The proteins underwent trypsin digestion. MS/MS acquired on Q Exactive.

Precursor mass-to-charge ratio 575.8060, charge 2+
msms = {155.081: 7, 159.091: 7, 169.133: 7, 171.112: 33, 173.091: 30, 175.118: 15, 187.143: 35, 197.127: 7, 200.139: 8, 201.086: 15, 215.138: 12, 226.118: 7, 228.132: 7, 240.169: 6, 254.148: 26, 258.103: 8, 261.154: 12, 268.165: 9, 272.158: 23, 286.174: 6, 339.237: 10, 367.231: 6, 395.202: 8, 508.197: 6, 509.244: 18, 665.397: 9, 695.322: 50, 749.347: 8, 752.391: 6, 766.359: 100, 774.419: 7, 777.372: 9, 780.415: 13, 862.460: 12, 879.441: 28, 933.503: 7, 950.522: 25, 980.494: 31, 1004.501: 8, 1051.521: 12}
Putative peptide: VATIAWNGYR
Chance of being right: 0.99
Chemical formula: C53H79N15O14
Intensity explained: 71%
Backbone bonds with an ion: 8 of 9
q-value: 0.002
Measured neutral mass: 1149.597 Da
Order taken from the database: G8-Y9
Matched peaks:
* 155.081 = int(AT-H2O)
* 159.091 = imm. W
* 171.112 = b2+
* 173.091 = int(AT)
* 175.118 = y1+
* 187.143 = int(TI-CO)
* 197.127 = int(TI-H2O)
* 215.138 = int(TI)
* 254.148 = b3-H2O+
* 268.165 = int(ATI-H2O)
* 272.158 = b3+
* 286.174 = int(ATI)
* 367.231 = b4-H2O+
* 395.202 = y3+
* 509.244 = y4+
* 695.322 = y5+
* 766.359 = y6+
* 879.441 = y7+
* 980.494 = y8+
* 1051.521 = y9+